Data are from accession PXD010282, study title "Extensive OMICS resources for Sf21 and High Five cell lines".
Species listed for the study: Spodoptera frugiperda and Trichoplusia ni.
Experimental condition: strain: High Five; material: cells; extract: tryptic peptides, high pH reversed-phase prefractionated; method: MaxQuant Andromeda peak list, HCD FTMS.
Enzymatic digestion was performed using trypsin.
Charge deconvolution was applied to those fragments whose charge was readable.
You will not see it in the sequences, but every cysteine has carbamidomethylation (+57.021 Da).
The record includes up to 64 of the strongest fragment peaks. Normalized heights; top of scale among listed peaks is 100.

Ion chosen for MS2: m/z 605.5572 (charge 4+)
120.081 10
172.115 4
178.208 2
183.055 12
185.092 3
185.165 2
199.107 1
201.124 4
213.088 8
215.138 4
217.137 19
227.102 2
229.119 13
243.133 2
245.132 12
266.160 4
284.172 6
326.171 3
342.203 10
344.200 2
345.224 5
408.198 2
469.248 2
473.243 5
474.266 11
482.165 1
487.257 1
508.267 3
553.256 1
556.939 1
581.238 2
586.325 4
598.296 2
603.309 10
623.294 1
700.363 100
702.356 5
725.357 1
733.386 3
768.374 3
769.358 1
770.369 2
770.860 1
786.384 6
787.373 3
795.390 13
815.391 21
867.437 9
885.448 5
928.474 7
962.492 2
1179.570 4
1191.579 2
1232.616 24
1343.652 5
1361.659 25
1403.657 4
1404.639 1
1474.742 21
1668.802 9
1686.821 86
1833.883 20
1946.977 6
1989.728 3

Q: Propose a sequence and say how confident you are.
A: MLVELFPDLEGGRPIEDSHHK (high)

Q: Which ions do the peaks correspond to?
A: 284.172 y2, 508.267 y4, 623.294 y5, 1232.616 y11, 1361.659 y12, 1474.742 y13, 795.390 y14^2+, 1686.821 y15, 1833.883 y16, 1946.977 y17, 245.132 b2, 344.200 b3, 473.243 b4, 586.325 b5, 266.160 y2-H2O, 1343.652 y12-H2O, 786.384 y14-H2O^2+, 1668.802 y15-H2O, 217.137 a2, 185.092 internal PD-CO, 201.124 internal VE-CO, 213.088 internal PD, 215.138 internal EL-CO, 229.119 internal VE, 243.133 internal EL, 326.171 internal PDL, 342.203 internal LVE, 487.257 internal ELFP, 120.081 F immonium

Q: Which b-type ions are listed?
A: b2, b3, b4 and b5.

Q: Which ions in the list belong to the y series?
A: y2, y4, y5, y11, y12, y13, y14, y15, y16 and y17.

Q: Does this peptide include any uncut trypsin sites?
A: Count: 0.